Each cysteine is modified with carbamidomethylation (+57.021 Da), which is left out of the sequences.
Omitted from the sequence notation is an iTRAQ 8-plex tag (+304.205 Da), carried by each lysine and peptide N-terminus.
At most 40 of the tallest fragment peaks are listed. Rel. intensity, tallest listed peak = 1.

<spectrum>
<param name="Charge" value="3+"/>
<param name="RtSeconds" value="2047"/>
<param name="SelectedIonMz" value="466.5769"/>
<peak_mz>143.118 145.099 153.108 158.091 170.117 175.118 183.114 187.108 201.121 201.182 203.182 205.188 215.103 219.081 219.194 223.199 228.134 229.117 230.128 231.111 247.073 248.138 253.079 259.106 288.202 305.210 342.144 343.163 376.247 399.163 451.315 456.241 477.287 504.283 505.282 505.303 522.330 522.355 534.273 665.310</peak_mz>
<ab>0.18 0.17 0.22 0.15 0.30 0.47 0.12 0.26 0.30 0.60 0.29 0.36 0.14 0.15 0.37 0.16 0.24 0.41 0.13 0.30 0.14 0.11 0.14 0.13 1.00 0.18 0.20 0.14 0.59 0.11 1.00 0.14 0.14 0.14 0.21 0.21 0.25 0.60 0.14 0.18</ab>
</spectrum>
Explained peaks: 288.202 = y2; 376.247 = b1; 175.118 = y1; 305.210 = tag ion; 665.310 = y5; 158.091 = y1-NH3; 534.273 = y4
Best match: AEIDMMDIR, probability 98%
Monoisotopic mass: 1396.6997 Da
Precursor mass error: +6.5 ppm
Explained intensity: 25%
Backbone bonds with an ion: 5 of 8
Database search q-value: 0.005

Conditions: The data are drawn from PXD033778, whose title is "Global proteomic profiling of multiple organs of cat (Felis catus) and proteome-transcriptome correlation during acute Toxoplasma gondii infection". The sample was taken from Felis catus. Sample conditions: time: 7 days post-infection. The proteins had been digested by trypsin. Which instrument? TripleTOF 5600.